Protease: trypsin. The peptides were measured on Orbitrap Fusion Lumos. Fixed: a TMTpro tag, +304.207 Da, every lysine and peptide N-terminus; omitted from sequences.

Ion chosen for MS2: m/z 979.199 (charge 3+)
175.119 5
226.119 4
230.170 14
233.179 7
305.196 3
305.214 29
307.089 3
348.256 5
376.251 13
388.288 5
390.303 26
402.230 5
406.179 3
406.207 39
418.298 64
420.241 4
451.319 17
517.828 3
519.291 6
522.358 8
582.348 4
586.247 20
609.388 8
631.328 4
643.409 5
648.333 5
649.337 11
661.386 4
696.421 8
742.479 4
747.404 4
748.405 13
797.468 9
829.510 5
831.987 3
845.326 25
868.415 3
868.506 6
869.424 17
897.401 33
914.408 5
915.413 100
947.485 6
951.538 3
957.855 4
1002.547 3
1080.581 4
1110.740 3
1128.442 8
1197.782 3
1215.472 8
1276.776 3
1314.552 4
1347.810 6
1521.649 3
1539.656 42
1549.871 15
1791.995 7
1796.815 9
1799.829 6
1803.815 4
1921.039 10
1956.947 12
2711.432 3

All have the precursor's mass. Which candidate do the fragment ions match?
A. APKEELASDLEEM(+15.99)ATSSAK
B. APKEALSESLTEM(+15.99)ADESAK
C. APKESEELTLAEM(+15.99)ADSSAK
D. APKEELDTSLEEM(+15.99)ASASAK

The answer is APKEELASDLEEM(+15.99)ATSSAK, option A.

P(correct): 99%
Matched peaks: 451.319 y1 | 522.358 y2 | 609.388 y3 | 305.196 y3^2+ | 696.421 y4 | 797.468 y5 | 868.506 y6 | 376.251 b1 | 517.828 b4^2+ | 582.348 b5^2+ | 1276.776 b6 | 1347.810 b7 | 1549.871 b9 | 831.987 b10^2+ | 1791.995 b11 | 1921.039 b12 | 951.538 y7-CH4SO | 1080.581 y8-CH4SO | 348.256 a1 | 305.214 intact tag